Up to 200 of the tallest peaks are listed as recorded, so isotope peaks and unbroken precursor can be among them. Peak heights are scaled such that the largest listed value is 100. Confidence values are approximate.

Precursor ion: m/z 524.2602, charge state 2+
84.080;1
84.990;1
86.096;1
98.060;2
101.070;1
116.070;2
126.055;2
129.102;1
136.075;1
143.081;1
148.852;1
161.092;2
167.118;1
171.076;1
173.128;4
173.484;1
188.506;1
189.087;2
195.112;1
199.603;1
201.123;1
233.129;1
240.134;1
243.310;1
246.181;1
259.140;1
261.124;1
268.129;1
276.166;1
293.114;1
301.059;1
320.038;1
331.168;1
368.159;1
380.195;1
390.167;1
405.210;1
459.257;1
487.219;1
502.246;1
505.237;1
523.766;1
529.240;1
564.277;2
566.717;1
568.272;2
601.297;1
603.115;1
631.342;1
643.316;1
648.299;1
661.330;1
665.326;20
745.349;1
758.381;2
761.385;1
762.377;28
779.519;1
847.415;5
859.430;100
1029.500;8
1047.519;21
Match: STPPPYERT (prob. 0.99)
PTMs: none
Mass error: +2.5 ppm
Bond coverage: 6 of 8
Source protein: RNA-binding protein 14 (RBM14, Q96PK6)
Residues: 571-579
Measured neutral mass: 1046.506 Da
Marked peaks:
immonium Y: 136.075
a2: 161.092
int. PP-CO: 167.118
b2-H2O: 171.076
b2: 189.087
int. PP: 195.112
int. PY-CO: 233.129
y2-NH3: 259.140
int. PY: 261.124
b3-H2O: 268.129
y2: 276.166
int. YE: 293.114
int. PYE: 390.167
y3: 405.210
int. PPYE: 487.219
y4: 568.272
int. PPYER: 643.316
y5-NH3: 648.299
y5: 665.326
y6-NH3: 745.349
y6: 762.377
y7: 859.430

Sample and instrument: The sample derives from Homo sapiens. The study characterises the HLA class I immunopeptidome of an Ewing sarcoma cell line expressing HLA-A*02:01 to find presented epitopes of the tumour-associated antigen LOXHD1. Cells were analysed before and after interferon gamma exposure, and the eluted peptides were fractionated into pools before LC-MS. Experimental condition: run type: fraction series; strain: SK-N-MC expressing HLA-A*02:01; material: cells; health: Ewing sarcoma; treatment: untreated; extract: HLA class I peptides (bb7.2 immunoprecipitation); fraction: 9. Digestion: none; peptides measured without protease treatment. The mass spectrometer was Orbitrap Fusion.